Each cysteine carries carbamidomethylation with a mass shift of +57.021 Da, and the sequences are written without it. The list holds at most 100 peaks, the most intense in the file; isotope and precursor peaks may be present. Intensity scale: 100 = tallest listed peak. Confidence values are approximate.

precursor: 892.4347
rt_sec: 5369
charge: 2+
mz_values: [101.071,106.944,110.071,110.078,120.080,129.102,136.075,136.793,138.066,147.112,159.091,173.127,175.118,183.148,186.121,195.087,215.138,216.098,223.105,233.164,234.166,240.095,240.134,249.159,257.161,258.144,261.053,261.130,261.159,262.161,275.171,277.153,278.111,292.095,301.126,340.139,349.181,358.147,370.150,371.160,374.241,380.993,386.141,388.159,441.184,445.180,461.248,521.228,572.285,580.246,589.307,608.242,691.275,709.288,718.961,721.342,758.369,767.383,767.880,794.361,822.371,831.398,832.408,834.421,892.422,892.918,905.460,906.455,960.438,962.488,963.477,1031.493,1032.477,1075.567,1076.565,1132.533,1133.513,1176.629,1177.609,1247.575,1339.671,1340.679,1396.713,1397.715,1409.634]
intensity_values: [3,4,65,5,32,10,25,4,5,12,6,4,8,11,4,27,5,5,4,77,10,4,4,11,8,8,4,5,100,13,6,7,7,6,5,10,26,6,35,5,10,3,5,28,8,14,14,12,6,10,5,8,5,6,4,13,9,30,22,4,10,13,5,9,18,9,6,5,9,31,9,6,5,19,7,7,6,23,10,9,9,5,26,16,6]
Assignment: SYHGYTLGALSIGDSSR, probability 0.99
Modifications: none
Calculated mass: 1782.8537 Da
Share of listed intensity explained: 50%
Bonds covered: 12 of 16
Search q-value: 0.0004
Neutral mass: 1782.855 Da
Order not shown by the fragments: S1-Y2, S11-I12, G13-D14
Peak labels:
y1 175.118
y3 349.181
y5 521.228
y7 721.342
y8 834.421
y9 905.460
y10 962.488
y11 1075.567
y13 1339.671
y14 1396.713
y15^2 767.383
b3 388.159
b4 445.180
b5 608.242
b6 709.288
b7 822.371
y15-H2O^2 758.369
b3-H2O 370.150
b6-H2O 691.275
b11-H2O 1132.533
a2 223.105
a5 580.246
precursor^2 892.422
HG internal 195.087
TL internal 215.138
SIG-H2O internal 240.134
SIG internal 258.144
YH internal 301.126
YHG internal 358.147
H immonium 110.071
Y immonium 136.075
y15^2 iso1 767.880
precursor^2 iso1 892.918
y11 iso1 1076.565
y13 iso1 1340.679
y14 iso1 1397.715

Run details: This one is from Saccharomycopsis capsularis. The protein sample was treated with trypsin for digestion. Acquisition: HCD on Q Exactive.